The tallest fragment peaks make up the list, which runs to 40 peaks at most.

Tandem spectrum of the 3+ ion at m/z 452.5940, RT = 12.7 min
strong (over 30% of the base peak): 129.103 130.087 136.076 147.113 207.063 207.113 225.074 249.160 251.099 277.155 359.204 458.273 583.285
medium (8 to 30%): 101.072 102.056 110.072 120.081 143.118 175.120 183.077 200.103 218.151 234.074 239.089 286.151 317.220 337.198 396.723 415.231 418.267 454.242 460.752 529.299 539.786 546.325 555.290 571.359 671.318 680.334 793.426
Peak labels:
101.072	a1
102.056	imm E
129.103	y1-H2O
130.087	y1-NH3
147.113	y1
317.220	y3
396.723	b7-H2O(2+)
418.267	y4
454.242	b4-NH3
460.752	b8-H2O(2+)
529.299	y5-NH3
539.786	b10-H2O(2+)
546.325	y5
583.285	b5-NH3
680.334	b6-NH3
793.426	b7-NH3
Rank 1: QSVREPLQTGIK
Estimated confidence: very likely
PTMs: none
Precursor error: +2.4 ppm
Bond coverage: 4 of 11
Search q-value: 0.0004
From protein: ATP synthase subunit alpha (atpA, A0A0K2G725)
Protein's organism: Nitrospira moscoviensis
Neutral mass: 1354.760 Da
Order taken from the database: Q1-L7, G10-I11

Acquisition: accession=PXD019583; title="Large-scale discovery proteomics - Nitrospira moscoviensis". The biological source of the sample is Nitrospira moscoviensis. The proteins had been digested by trypsin. Data were collected on Q Exactive.